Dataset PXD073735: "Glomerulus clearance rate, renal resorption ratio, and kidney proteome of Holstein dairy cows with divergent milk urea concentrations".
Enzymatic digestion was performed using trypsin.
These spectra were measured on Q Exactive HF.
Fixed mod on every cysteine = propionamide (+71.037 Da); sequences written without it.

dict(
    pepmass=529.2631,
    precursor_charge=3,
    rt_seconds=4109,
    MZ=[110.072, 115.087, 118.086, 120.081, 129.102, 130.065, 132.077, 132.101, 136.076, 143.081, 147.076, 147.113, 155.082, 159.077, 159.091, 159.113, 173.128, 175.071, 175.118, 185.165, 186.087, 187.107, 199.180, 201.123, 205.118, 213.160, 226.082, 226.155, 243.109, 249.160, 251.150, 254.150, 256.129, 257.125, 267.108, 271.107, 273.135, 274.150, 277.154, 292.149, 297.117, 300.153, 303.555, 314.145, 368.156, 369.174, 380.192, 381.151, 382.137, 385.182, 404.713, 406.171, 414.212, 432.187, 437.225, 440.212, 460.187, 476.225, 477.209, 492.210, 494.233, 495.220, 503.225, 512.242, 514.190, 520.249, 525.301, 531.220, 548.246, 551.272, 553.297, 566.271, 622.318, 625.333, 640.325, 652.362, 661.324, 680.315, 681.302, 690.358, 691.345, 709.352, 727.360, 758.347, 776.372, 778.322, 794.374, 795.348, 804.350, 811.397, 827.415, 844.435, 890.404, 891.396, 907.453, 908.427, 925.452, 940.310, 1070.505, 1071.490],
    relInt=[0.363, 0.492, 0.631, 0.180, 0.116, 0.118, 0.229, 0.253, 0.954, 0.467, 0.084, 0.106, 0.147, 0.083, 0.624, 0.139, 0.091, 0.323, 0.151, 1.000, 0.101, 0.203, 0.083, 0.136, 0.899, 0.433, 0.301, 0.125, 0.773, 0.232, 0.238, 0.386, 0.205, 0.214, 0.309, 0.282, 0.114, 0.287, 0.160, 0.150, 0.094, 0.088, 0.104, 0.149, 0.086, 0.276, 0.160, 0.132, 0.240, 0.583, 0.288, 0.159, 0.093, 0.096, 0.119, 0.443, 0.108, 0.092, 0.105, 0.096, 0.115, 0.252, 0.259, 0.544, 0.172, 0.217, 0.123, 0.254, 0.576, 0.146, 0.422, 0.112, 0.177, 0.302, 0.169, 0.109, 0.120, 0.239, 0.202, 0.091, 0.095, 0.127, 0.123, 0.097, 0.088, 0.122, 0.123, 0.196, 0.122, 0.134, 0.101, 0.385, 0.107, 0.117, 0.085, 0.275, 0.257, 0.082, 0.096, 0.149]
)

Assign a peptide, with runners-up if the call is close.
AANQYINWLHENL (confident, 99%)

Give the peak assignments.
ion	m/z
immonium H	110.072
a2	115.087
y1	132.101
immonium Y	136.076
b2	143.081
immonium W	159.091
b3	257.125
internal ANQ	314.145
b4-NH3	368.156
internal LHE	380.192
internal HEN	381.151
b4	385.182
internal NQY	406.171
internal INW	414.212
internal WLH	437.225
internal ANQY	477.209
y4-H2O	494.233
y4-NH3	495.220
y4	512.242
a5	520.249
b5-NH3	531.220
b5	548.246
internal NWLH	551.272
internal WLHE	566.271
y5	625.333
b6	661.324
b7-NH3	758.347
y6-NH3	794.374
y6	811.397
y7-NH3	908.427
y7	925.452